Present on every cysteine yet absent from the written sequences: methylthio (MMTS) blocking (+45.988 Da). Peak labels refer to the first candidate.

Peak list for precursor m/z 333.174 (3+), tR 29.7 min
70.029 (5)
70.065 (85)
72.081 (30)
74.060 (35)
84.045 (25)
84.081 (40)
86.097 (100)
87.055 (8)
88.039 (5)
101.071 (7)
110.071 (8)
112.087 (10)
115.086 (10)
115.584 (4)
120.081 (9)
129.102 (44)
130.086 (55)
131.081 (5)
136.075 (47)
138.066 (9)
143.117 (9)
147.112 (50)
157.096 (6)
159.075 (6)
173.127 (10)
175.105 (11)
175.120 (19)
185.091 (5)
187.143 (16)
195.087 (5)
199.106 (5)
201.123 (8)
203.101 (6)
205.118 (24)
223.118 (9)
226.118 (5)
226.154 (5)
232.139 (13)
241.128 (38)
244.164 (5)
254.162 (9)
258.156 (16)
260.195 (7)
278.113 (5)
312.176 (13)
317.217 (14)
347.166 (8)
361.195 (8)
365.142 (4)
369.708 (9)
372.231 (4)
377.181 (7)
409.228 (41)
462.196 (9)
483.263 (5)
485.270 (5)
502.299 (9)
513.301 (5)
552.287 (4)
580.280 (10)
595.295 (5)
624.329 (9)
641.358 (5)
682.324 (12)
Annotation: [(70.065, "imm. P"), (74.060, "a1"), (86.097, "imm. L/I"), (88.039, "imm. D"), (110.071, "imm. H"), (112.087, "imm. R-NH3"), (175.105, "a2"), (175.120, "y1"), (185.091, "b2-H2O"), (203.101, "b2"), (205.118, "y3^2"), (312.176, "y2"), (409.228, "y3"), (595.295, "y5"), (682.324, "y6")]
Match: TTLSADPHR
ID confidence: 99%
Other possibilities: none close
Calculated mass: 996.4989 Da; Backbone bonds with an ion: 6 of 8; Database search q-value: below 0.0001; Residues whose order the peaks leave open: A5-D6

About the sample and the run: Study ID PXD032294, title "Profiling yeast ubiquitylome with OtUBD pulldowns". The sample material stems from Saccharomyces cerevisiae. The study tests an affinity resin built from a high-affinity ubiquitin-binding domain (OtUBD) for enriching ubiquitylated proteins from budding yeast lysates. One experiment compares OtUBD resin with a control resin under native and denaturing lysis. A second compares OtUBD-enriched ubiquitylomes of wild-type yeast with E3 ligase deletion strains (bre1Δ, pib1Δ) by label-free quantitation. Conditions of this sample: material: whole cell lysate, affinity pulldown eluate; medium: YPD; time: mid-exponential phase. Proteins were cut into peptides with trypsin. Measurements were performed with Q Exactive as the instrument.